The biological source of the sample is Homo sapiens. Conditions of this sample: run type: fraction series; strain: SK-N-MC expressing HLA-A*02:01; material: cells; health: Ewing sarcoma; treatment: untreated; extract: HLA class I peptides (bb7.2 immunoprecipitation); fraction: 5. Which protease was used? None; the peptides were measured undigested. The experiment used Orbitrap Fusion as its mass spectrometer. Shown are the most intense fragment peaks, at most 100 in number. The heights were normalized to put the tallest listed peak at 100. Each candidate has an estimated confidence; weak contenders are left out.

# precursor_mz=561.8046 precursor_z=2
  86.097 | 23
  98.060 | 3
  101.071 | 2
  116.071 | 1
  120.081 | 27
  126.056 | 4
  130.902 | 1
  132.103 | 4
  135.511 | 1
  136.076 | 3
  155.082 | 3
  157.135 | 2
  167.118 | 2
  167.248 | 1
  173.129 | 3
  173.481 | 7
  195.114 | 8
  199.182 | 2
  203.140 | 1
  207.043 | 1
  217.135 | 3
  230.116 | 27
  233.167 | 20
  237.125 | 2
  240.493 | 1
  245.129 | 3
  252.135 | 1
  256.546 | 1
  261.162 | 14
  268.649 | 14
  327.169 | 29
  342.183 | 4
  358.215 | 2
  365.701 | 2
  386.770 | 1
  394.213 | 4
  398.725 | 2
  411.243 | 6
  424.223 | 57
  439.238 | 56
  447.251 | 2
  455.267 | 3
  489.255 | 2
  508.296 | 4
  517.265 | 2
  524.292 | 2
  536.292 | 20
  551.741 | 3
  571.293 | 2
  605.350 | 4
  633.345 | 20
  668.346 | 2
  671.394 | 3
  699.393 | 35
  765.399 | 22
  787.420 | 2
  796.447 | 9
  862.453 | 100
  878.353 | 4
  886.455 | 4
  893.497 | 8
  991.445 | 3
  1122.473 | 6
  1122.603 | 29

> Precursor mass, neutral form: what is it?
Result 1121.595 Da; calc: (m/z − 1.00728) × 2.

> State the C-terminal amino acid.
G = glycine.

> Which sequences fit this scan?
1) FLPPPFPPPGG	confident

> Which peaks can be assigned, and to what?
y9 = 862.453; y5 = 424.223; int(PPPF) = 439.238; b6 = 699.393; parent = 1122.603; y4 = 327.169; y3 = 230.116; imm F = 120.081; imm L/I = 86.097; y8 = 765.399; int(PPPFPP) = 633.345; a2 = 233.167; int(PPPFP) = 536.292; b2 = 261.162; b7 = 796.447; b8 = 893.497; int(PP) = 195.114; int(PPF) = 342.183; b4 = 455.267; a6 = 671.394; int(PF-CO) = 217.135; int(PF) = 245.129; int(PG) = 155.082; b3 = 358.215; int(PP-CO) = 167.118; y6 = 571.293; y7 = 668.346; int(PPG) = 252.135

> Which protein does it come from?
RNA-binding protein EWS (EWSR1, Q01844), residues 551 to 561.

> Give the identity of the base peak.
m/z: 862.453 | Ion: y9 | Description: the last 9 residues (PPPFPPPGG), charge 1+

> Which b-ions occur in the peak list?
b2, b3, b4, b6, b7 and b8.